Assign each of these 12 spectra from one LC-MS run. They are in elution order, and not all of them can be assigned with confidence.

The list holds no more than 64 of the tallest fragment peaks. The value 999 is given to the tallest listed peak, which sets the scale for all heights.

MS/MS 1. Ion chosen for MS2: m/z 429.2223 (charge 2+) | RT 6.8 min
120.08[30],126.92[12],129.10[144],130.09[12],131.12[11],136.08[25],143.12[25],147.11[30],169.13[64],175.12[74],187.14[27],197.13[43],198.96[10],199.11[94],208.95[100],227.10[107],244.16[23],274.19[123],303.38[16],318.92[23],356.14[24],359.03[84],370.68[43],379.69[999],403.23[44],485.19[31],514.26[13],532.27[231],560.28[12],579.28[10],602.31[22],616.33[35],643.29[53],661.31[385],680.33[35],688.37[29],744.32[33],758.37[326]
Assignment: VPEEEVR
Confidence in the match: confident
Other possibilities: none found
Modified residues: none
Cleavages seen: 6 of 6
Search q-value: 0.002
Peak identities: [(379.69, "y6++"), (661.31, "y5"), (758.37, "y6"), (532.27, "y4"), (274.19, "y2"), (227.10, "internal PE"), (199.11, "internal PE-CO"), (175.12, "y1"), (169.13, "a2"), (403.23, "y3"), (370.68, "y6-H2O++"), (197.13, "b2"), (485.19, "internal PEEE"), (356.14, "internal PEE"), (514.26, "y4-H2O")]

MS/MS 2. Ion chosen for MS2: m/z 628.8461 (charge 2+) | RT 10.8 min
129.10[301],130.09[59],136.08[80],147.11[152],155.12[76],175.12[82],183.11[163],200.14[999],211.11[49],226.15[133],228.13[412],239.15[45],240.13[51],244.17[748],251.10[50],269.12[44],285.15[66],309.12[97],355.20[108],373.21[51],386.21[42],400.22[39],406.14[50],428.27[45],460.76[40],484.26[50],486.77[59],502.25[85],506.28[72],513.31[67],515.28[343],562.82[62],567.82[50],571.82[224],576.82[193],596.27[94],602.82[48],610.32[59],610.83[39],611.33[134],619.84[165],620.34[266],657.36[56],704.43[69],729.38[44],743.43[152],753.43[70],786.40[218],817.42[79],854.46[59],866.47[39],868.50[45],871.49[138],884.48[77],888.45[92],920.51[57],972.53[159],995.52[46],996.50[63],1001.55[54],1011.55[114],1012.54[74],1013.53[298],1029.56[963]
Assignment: none found

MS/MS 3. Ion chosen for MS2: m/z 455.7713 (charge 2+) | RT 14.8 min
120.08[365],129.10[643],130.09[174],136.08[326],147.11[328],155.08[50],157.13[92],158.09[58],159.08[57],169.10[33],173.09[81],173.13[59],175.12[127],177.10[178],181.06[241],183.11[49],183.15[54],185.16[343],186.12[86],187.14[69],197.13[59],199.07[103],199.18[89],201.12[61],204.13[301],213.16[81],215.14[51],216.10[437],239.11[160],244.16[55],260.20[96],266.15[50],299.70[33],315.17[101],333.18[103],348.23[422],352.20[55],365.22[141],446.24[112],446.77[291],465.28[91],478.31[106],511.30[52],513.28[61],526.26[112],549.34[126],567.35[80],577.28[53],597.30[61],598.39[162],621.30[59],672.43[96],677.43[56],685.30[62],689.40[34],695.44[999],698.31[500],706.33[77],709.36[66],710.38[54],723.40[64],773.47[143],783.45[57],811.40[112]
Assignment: HTLLIEGK
Confidence in the match: probable
Other possibilities: none found
Modified residues: none
Cleavages seen: 7 of 7
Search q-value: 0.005
Peak identities: [(129.10, "y1-H2O"), (147.11, "y1"), (204.13, "y2"), (446.77, "prec-H2O++"), (130.09, "y1-NH3"), (239.11, "b2"), (773.47, "y7"), (333.18, "y3"), (315.17, "y3-H2O"), (672.43, "y6"), (465.28, "b4"), (186.12, "y2-H2O"), (352.20, "b3"), (689.40, "b6-H2O")]

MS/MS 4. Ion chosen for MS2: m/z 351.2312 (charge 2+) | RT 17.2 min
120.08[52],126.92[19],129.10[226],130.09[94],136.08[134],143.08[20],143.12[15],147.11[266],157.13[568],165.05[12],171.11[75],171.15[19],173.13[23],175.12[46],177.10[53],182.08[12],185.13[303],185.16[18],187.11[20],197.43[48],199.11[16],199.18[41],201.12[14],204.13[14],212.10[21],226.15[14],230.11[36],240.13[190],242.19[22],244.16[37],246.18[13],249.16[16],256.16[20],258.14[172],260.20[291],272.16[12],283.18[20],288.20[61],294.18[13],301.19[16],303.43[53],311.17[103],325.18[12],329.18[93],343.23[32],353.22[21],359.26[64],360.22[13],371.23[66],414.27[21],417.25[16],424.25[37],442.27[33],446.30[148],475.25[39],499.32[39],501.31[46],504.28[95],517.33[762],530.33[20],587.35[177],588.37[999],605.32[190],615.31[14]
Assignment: LAASVLK
Confidence in the match: probable
Other possibilities: none found
Modified residues: none
Cleavages seen: 6 of 6
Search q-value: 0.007
Peak identities: [(588.37, "y6"), (517.33, "y5"), (157.13, "a2"), (185.13, "b2"), (260.20, "y2"), (147.11, "y1"), (129.10, "y1-H2O"), (240.13, "internal ASV-H2O"), (258.14, "internal ASV"), (446.30, "y4"), (130.09, "y1-NH3"), (329.18, "internal AASV"), (371.23, "internal ASVL"), (359.26, "y3"), (499.32, "y5-H2O"), (424.25, "b5-H2O"), (230.11, "internal AAS"), (442.27, "b5"), (242.19, "y2-H2O"), (212.10, "internal AAS-H2O"), (414.27, "a5"), (256.16, "b3"), (187.11, "internal SV"), (143.08, "internal AA"), (325.18, "b4-H2O")]

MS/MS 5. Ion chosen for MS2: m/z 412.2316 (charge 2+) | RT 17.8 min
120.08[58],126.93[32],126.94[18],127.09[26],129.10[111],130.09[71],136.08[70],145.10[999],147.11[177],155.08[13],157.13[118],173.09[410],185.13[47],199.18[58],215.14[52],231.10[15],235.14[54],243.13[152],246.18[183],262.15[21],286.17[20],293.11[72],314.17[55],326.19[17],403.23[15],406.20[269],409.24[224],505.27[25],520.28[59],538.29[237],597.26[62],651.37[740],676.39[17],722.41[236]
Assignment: TALEYVK
Confidence in the match: probable
Other possibilities: none found
Modified residues: none
Cleavages seen: 6 of 6
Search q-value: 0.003
Peak identities: [(145.10, "a2"), (651.37, "y5"), (173.09, "b2"), (406.20, "internal LEY"), (538.29, "y4"), (722.41, "y6"), (409.24, "y3"), (246.18, "y2"), (147.11, "y1"), (243.13, "internal LE"), (157.13, "internal AL-CO"), (129.10, "y1-H2O"), (293.11, "internal EY"), (130.09, "y1-NH3"), (136.08, "immonium Y"), (520.28, "y4-H2O"), (314.17, "internal ALE"), (215.14, "internal LE-CO"), (185.13, "internal AL"), (505.27, "internal LEYV"), (286.17, "b3"), (326.19, "y5++"), (403.23, "prec-H2O++"), (155.08, "b2-H2O")]

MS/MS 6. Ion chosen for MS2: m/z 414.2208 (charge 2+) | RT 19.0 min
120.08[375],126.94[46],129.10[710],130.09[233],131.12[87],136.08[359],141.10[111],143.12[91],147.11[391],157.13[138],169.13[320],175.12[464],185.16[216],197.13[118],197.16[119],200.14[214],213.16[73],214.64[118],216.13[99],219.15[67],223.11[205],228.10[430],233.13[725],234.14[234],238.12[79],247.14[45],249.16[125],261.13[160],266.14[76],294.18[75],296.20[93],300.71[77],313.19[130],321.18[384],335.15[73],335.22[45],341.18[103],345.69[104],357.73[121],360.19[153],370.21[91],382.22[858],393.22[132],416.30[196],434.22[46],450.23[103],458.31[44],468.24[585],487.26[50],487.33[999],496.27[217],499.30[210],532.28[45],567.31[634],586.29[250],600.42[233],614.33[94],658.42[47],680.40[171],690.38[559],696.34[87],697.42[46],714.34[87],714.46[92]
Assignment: M(ox)LVFSSK
Confidence in the match: probable
Other possibilities: none found
Modified residues: oxidation on M1
Cleavages seen: 6 of 6
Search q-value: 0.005
Peak identities: [(382.22, "prec-CH4SO++"), (233.13, "a2"), (129.10, "y1-H2O"), (567.31, "y5"), (468.24, "y4"), (147.11, "y1"), (321.18, "y3"), (120.08, "immonium F"), (234.14, "y2"), (130.09, "y1-NH3"), (680.40, "y6"), (261.13, "b2"), (360.19, "b3"), (197.13, "b2-CH4SO"), (450.23, "y4-H2O"), (216.13, "y2-H2O"), (296.20, "b3-CH4SO")]

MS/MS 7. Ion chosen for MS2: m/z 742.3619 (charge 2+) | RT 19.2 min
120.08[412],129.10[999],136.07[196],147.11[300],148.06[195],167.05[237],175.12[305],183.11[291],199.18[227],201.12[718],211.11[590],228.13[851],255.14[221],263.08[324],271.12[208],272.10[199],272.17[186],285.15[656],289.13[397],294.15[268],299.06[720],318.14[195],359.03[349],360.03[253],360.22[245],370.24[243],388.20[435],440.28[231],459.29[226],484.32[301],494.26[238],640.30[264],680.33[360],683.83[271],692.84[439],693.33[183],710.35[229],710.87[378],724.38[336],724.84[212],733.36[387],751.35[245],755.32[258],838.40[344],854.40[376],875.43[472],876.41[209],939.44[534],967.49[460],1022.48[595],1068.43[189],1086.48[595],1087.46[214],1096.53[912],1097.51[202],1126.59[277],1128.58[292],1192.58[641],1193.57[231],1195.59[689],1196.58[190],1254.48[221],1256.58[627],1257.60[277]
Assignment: C(cam)KVELVDNSYTR
Confidence in the match: probable
Other possibilities: none found
Modified residues: carbamidomethylation on C1
Cleavages seen: 7 of 11
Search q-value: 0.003
Peak identities: [(1096.53, "y9"), (1195.59, "y10"), (967.49, "y8"), (388.20, "b3"), (289.13, "b2"), (733.36, "prec-H2O++"), (854.40, "y7"), (175.12, "y1"), (640.30, "y5"), (755.32, "y6"), (271.12, "b2-H2O"), (272.10, "b2-NH3"), (136.07, "immonium Y")]

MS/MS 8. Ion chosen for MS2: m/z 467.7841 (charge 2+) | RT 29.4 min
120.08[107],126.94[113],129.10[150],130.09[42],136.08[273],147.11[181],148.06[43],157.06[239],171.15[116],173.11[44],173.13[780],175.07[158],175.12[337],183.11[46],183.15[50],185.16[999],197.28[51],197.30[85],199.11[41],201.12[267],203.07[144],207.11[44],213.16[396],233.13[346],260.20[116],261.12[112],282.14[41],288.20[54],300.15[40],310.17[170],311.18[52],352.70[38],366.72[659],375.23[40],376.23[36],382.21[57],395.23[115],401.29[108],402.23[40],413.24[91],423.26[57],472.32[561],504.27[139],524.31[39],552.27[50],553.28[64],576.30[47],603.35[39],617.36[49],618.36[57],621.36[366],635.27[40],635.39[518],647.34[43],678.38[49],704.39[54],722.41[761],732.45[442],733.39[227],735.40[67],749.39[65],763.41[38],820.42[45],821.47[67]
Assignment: LVTPTLYK
Confidence in the match: confident
Other possibilities: none found
Modified residues: none
Cleavages seen: 7 of 7
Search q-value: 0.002
Peak identities: [(185.16, "a2"), (722.41, "y6"), (213.16, "b2"), (621.36, "y5"), (136.08, "immonium Y"), (147.11, "y1"), (310.17, "y2"), (129.10, "y1-H2O"), (413.24, "internal TPTL"), (821.47, "y7"), (423.26, "y3"), (704.39, "y6-H2O"), (311.18, "y5++"), (130.09, "y1-NH3"), (282.14, "internal TPT-H2O"), (402.23, "y7-H2O++"), (300.15, "internal TPT"), (524.31, "y4"), (603.35, "y5-H2O"), (352.70, "y6-H2O++")]

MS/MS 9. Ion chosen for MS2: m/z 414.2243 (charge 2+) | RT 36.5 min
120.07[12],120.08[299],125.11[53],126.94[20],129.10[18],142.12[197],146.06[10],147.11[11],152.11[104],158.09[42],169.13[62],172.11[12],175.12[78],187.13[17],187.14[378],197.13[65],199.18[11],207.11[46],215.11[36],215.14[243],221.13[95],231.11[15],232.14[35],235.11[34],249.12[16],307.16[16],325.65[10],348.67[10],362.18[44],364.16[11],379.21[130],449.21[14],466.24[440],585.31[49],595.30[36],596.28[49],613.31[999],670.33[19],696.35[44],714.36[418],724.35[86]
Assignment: LTFSFGR
Confidence in the match: probable
Other possibilities: none found
Modified residues: none
Cleavages seen: 6 of 6
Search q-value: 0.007
Peak identities: [(613.31, "y5"), (466.24, "y4"), (714.36, "y6"), (187.14, "a2"), (120.08, "immonium F"), (215.14, "b2"), (379.21, "y3"), (221.13, "internal TF-CO"), (175.12, "y1"), (197.13, "b2-H2O"), (596.28, "y5-NH3"), (207.11, "internal FS-CO"), (362.18, "y3-NH3"), (696.35, "y6-H2O"), (158.09, "y1-NH3"), (595.30, "y5-H2O"), (215.11, "y2-NH3"), (232.14, "y2"), (235.11, "internal FS"), (249.12, "internal TF"), (307.16, "y5++"), (231.11, "internal TF-H2O"), (449.21, "y4-NH3"), (348.67, "y6-H2O++")]

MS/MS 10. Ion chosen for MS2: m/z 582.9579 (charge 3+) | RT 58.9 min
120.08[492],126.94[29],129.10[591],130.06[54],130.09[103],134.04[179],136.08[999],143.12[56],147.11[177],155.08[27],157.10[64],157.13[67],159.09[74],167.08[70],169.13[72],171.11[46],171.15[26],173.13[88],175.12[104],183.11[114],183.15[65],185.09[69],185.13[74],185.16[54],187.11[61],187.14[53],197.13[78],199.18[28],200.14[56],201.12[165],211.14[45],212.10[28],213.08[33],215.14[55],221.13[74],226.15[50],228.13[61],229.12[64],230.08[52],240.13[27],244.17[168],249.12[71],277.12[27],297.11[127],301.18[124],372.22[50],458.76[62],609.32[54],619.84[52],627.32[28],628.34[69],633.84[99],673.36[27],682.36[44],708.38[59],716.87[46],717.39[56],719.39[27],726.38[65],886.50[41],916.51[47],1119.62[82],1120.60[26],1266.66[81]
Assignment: KLTGKDVTFEFPSYD
Confidence in the match: likely
Other possibilities: none found
Peak identities: [(136.08, "immonium Y"), (120.08, "immonium F"), (134.04, "y1"), (297.11, "y2"), (633.84, "b11++"), (1119.62, "b10"), (1266.66, "b11"), (716.87, "b13-H2O++"), (682.36, "b12++"), (673.36, "b12-H2O++")]

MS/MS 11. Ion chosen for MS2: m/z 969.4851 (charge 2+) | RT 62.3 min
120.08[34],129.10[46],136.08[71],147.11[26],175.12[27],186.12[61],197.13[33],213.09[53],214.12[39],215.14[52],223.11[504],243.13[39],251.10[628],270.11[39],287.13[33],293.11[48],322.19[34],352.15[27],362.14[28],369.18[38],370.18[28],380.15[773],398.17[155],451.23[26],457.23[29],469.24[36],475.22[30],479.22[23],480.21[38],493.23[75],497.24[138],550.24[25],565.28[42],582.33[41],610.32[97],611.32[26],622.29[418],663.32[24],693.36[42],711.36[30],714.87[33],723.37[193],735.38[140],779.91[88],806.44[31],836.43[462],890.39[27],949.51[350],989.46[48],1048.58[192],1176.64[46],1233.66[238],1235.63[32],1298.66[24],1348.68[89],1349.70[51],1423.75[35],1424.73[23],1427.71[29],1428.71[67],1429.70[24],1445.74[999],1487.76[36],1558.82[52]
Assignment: not identified

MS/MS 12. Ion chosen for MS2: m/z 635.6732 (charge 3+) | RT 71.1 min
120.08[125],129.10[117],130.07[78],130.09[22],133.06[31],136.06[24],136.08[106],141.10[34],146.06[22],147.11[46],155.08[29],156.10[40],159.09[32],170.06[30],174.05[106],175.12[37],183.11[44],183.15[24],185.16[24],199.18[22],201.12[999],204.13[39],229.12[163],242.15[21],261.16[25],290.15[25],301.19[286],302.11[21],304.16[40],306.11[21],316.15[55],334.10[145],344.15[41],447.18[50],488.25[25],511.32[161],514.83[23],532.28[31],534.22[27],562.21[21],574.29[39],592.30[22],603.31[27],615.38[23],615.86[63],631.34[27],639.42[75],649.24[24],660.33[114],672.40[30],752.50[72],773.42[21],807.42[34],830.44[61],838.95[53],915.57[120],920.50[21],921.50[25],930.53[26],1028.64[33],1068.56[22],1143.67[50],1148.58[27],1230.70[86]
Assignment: unknown

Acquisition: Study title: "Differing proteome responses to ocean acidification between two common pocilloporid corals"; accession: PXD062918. The sample was obtained from Stylophora pistillata. Sample conditions: material: whole body tissue; treatment: seawater pCO2 ~940 ppm; time: 62 days; medium: seawater at 28 C; method: Q Exactive HF, label-free. The proteins underwent trypsin digestion. Spectra were acquired by HCD fragmentation.